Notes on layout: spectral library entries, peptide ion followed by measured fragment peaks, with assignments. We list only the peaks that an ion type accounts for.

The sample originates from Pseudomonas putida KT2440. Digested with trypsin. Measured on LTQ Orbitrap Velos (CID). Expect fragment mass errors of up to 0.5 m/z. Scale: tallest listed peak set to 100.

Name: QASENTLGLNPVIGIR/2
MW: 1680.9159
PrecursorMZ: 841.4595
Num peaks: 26
345.33 19 y3
458.29 22 y4
512.21 10 b5-H2O
614.16 14 b6-NH3
654.33 51 y6
655.26 17 y6 13C
727.26 28 b7-NH3
728.21 7 b7-NH3 13C
744.46 12 b7
768.31 63 y7
769.38 26 y7 13C
783.29 15 b8-H2O
784.13 10 b8-H2O 13C
881.55 17 y8
882.50 10 y8 13C
896.35 9 b9-H2O
914.43 13 b9
938.48 100 y9
939.38 68 y9 13C
1010.28 5 b10-H2O
1011.34 21 b10-NH3
1051.34 37 y10
1052.30 8 y10 13C
1152.55 9 y11
1266.53 10 y12
1320.61 8 b13-NH3
Confidence: confident, 99%